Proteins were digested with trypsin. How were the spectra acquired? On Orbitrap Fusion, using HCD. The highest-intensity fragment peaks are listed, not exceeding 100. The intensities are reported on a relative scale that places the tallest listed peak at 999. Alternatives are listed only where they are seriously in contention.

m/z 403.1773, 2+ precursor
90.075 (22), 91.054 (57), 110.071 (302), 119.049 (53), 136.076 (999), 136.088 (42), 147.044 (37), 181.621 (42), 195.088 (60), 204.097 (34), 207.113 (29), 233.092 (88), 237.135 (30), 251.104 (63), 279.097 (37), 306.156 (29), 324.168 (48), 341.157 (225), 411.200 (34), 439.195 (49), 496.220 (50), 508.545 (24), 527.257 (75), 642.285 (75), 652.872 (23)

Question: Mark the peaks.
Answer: 136.08 -> Imm-Y; 110.07 -> Imm-H; 341.16 -> y3; 642.29 -> y6; 527.26 -> y5; 251.10 -> a2; 195.09 -> int(HG); 439.20 -> int(DSVH); 324.17 -> int(SVH); 279.10 -> b2; 204.10 -> y2; 237.14 -> int(VH); 306.16 -> int(SVH-H2O)

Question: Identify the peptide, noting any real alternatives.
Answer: YDSVHGQ
Estimated probability: 0.95

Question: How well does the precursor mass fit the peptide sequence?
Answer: The error is -0.2 ppm, given a calculated m/z of 403.1774.

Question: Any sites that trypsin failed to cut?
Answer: No site was missed.

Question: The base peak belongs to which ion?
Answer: m/z 136.076 = Imm-Y; the immonium ion of tyrosine.

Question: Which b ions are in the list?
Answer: b2.